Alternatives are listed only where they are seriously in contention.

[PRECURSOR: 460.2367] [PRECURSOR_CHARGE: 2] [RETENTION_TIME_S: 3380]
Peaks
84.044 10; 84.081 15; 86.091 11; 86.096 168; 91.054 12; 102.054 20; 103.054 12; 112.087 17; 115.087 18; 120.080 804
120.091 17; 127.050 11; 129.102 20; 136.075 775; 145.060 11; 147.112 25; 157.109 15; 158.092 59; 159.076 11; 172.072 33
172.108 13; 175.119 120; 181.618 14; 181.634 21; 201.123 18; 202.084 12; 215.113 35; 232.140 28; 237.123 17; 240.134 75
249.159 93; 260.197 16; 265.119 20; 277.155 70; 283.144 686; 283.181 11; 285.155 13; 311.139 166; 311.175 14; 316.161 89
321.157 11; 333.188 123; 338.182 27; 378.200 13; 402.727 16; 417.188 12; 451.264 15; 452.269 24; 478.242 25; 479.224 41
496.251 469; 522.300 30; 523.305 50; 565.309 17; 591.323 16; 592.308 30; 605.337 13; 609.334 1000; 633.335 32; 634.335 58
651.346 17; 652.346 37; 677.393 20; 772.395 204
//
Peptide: FYLYTGR
Certainty: 99%
Modified residues: none; Elemental formula: C45H62N10O11; Monoisotopic mass: 918.4600 Da; Mass error: -1.2 ppm; Bond coverage: 6 of 6; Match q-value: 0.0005; Neutral mass: 918.459 Da; Stretches of unproven order: none
What each peak is: y5+ 609.334, immonium F 120.080, immonium Y 136.075, a2+ 283.144, y4+ 496.251, y6+ 772.395, immonium L/I 86.096, b2+ 311.139, y3+ 333.188, y1+ 175.119, int YL-CO 249.159, y3-NH3+ 316.161, int YL 277.155, y1-NH3+ 158.092, y4-NH3+ 479.224, y2-NH3+ 215.113, y5-NH3+ 592.308, y2+ 232.140, y4-H2O+ 478.242, int YT 265.119, immonium R-NH3 112.087, int YT-CO 237.123, y5-H2O+ 591.323, y1-H2O+ 157.109, int LYT 378.200, int TG 159.076

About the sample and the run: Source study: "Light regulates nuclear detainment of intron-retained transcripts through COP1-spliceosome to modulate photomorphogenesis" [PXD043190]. organism=Arabidopsis thaliana. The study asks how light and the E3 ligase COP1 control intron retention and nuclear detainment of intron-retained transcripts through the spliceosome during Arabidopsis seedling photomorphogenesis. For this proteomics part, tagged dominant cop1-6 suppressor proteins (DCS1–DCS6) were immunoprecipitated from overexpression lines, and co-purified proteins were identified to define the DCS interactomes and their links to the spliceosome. The sample: genotype: DCS3 overexpression (HA tag); treatment: immunoprecipitation bait DCS3 (HA tag). Proteins were digested with trypsin. Spectra were acquired by HCD fragmentation; the instrument was Orbitrap Fusion.